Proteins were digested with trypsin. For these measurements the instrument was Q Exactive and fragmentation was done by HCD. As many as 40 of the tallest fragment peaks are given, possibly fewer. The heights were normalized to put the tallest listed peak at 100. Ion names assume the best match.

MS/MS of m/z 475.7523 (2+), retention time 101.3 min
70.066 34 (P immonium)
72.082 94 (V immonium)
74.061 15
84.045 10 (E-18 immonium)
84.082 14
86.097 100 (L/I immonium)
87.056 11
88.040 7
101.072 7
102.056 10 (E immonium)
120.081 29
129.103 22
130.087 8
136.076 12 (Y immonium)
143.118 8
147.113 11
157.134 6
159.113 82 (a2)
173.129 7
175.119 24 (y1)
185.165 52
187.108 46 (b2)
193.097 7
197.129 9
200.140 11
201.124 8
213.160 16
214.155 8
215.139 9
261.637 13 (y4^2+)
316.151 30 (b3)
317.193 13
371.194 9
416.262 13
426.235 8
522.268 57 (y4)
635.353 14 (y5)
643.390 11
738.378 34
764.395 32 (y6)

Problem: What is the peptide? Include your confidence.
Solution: SVEIPYSR
P(correct): 98%

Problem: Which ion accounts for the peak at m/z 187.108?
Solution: The identity of the m/z 187.108 peak is b2: the first 2 residues (SV), charge 1+.

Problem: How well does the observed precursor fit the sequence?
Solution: The m/z should be 475.7507 in theory, so the error is +3.3 ppm.

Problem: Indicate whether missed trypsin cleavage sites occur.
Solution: It has none.

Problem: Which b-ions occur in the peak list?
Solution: b2 and b3.